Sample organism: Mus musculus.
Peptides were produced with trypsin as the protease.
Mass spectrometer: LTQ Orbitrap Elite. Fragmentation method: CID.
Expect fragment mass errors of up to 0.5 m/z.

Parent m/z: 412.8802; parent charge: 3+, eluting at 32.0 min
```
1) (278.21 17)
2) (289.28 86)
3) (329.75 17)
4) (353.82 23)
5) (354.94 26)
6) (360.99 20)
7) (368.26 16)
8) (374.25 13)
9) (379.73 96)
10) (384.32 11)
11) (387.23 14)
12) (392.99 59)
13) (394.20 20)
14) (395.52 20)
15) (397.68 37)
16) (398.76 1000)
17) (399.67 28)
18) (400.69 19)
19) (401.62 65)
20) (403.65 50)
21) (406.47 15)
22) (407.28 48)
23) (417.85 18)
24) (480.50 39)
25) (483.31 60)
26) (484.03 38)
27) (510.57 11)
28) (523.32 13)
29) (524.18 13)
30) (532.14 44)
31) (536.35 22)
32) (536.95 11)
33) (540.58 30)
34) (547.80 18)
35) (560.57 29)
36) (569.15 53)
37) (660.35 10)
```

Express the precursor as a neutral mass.
With 1.00728 as the proton mass, (m/z − 1.00728) × 3 = 1235.619 Da.

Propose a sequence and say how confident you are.
  (carb)-GGNMKEVFRR - 0.85

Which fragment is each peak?
379.73 is y9(3+); 289.28 is y4(2+); 483.31 is y7(2+); 353.82 is y5(2+)

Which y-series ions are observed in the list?
y4, y5, y7 and y9.

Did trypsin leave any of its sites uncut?
The count is 2, after K5 and R9.